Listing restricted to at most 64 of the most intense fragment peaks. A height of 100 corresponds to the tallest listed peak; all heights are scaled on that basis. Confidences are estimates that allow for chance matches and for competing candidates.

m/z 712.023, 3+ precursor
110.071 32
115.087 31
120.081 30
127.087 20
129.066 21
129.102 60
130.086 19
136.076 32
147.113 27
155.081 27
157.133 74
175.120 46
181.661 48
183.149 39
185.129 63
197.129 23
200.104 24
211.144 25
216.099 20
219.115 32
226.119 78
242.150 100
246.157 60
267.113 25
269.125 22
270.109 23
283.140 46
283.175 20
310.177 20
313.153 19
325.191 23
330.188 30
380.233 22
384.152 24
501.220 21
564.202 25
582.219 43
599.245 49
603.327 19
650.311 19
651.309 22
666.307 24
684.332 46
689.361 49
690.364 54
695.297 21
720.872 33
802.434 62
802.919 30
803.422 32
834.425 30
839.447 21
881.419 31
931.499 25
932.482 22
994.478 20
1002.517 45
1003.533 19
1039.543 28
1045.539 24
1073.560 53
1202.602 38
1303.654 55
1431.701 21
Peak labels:
y1: 147.11
y2: 310.18
y5: 689.36
y6: 802.43
y7: 931.50
y8: 1002.52
y9: 1073.56
y10: 1202.60
y11: 1303.65
y12: 1431.70
b2: 185.13
b3: 242.15
b19++: 994.48
y1-H2O: 129.10
y1-NH3: 130.09
a2: 157.13
imm(H): 110.07
imm(Y): 136.08
Interpretation: LAGMTGTAQTEAAELHEIYK (confidence 99%)
Modified residues: none | Calculated mass: 2133.0412 Da | Bond coverage: 12 of 19 | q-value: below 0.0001 | Species: Mycobacterium tuberculosis | Measured neutral mass: 2133.047 Da

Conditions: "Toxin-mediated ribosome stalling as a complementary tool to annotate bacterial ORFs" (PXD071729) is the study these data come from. Species sampled: Mycobacterium tuberculosis H37Rv. Proteins were subjected to digestion with trypsin. Acquired on Orbitrap Eclipse.